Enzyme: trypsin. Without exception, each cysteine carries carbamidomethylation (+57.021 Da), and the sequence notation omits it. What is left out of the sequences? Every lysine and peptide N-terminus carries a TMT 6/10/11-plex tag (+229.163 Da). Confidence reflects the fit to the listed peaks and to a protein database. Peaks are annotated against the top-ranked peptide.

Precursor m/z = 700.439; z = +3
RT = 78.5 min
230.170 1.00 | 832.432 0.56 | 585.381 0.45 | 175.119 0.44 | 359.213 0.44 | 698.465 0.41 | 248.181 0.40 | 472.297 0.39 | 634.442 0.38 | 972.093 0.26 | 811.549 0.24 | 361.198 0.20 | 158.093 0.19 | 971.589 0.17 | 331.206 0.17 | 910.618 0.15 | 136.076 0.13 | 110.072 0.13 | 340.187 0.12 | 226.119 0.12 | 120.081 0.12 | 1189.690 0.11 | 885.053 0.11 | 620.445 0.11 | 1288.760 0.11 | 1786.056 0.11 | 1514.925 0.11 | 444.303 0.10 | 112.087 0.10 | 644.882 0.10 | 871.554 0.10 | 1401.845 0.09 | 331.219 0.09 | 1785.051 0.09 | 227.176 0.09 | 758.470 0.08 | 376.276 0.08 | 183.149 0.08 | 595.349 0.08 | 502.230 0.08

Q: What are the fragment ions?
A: {"230.17": "intact tag", "832.43": "y7", "585.38": "b3", "175.12": "y1", "359.21": "b1", "698.47": "b4", "472.30": "b2", "634.44": "b7²⁺", "811.55": "b5", "158.09": "y1-NH3", "331.21": "y3", "910.62": "b6", "226.12": "int(PQ)", "120.08": "imm F", "1189.69": "y8", "885.05": "b11²⁺", "1288.76": "y9", "1514.93": "y11", "444.30": "a2", "112.09": "imm R-NH3", "644.88": "y9²⁺", "1401.85": "y10", "331.22": "a1", "227.18": "int(LI)", "595.35": "y8²⁺", "502.23": "int(PQFE)"}

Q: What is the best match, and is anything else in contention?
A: ELILLVKPQFEVGR (confident)

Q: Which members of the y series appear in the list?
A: y1, y3, y7, y8, y9, y10 and y11.

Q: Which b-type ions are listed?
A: b1, b2, b3, b4, b5, b6, b7 and b11.